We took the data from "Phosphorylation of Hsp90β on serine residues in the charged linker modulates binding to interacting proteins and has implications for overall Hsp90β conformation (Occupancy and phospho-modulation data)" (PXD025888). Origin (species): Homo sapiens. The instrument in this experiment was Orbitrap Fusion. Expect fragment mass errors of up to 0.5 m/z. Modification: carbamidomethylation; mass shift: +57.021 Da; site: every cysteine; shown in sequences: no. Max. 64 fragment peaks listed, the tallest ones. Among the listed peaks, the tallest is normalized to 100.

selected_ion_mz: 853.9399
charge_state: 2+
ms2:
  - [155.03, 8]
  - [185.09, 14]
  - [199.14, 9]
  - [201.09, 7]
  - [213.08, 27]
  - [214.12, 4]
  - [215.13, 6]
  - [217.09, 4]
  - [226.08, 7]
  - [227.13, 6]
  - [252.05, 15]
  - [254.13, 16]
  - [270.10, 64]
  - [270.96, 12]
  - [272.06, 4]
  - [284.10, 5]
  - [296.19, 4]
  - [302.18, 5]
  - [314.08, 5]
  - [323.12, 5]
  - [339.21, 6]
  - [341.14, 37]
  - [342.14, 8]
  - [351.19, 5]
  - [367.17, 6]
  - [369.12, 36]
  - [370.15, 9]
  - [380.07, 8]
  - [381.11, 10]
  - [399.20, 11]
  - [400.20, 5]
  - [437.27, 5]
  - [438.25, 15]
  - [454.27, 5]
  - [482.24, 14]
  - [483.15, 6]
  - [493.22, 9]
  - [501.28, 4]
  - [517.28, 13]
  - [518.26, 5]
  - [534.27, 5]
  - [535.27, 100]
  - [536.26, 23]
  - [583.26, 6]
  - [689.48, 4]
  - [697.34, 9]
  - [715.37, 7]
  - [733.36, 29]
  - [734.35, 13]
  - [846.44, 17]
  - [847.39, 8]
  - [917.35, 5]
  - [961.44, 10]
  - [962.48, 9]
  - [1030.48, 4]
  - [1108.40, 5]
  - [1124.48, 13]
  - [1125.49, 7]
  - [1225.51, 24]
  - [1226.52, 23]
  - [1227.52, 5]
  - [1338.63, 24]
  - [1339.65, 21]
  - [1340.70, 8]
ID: DPGVITYDLPTPPGEK[+8.0142] 0.99
Precursor mass error: -0.1 ppm; Cleavages seen: 13 of 15; From protein: Valine--tRNA ligase (VARS1, P26640); Measured neutral mass: 1705.865 Da
Fragment annotation: y5 at 535.27; b3 at 270.10; y3 at 341.14; b4 at 369.12; y7 at 733.36; b2 at 213.08; y11 at 1225.51; y12 at 1338.63; y5 13C at 536.26; y11 13C at 1226.52; y12 13C at 1339.65; y8 at 846.44; b3-18 at 252.05; y4 at 438.25; b5 at 482.24; a2 at 185.09; y7 13C at 734.35; y5-18 at 517.28; y10 at 1124.48; y9 at 961.44; b4 13C at 370.15; y8 13C at 847.39; y1 at 155.03; y10 13C at 1125.49; y7-18 at 715.37; b6 at 583.26; b5 13C at 483.15; a5 at 454.27; y3-18 at 323.12; b4-18 at 351.19; y2 at 284.10